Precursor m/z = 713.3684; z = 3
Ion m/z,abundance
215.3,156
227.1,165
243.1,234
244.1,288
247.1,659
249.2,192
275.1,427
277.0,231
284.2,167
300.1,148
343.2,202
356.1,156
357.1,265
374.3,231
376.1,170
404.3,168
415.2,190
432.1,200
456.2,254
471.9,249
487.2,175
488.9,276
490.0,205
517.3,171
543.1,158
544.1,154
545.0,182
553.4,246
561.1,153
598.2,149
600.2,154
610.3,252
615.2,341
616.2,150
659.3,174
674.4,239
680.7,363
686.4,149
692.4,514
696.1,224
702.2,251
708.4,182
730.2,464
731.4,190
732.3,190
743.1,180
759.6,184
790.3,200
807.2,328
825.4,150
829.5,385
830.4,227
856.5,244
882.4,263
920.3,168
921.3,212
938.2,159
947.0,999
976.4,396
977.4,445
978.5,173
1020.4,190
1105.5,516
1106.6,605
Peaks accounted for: 275.1 y2 +KK, 374.3 y3 +V, 487.2 y4 +L, 615.2 y5 +Q, 730.2 y6 +D, 829.5 y7 +V, 415.2 y7²⁺, 976.4 y8 +F, 1105.5 y9 +E, 553.4 y9²⁺, 702.2 y12²⁺ +AII, 759.6 y13²⁺ +D, 947.0 y16²⁺ +ENM, 1020.4 y17²⁺ +M[Oxidation], 680.7 y17³⁺, 247.1 b2 +VM[Oxidation], 376.1 b3 +E, 807.2 b7, 920.3 b8 +I, 517.3 b9²⁺ +I, 356.1 y3-H2O, 598.2 y5-NH3, 616.2 y5+i, 731.4 y6+i, 830.4 y7+i
Proposed peptide: VM[Oxidation]ENMDAIIEFVDQLVKK
Match confidence: 99%
Other contenders: nothing close
Chemical formula: C94H156N22O30S2
Error: +1.6 ppm
Matched intensity: 47%
Source protein: Cysteine--tRNA ligase (cysS, Q06752)
Residues the ladder does not order: N4-M5

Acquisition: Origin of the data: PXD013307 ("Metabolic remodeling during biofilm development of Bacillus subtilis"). Taxonomy: Bacillus subtilis subsp. subtilis NCIB 3610 = ATCC 6051 = DSM 10. Proteins were digested with trypsin. The fragments were produced by HCD. Expect fragment mass errors of up to 0.5 m/z.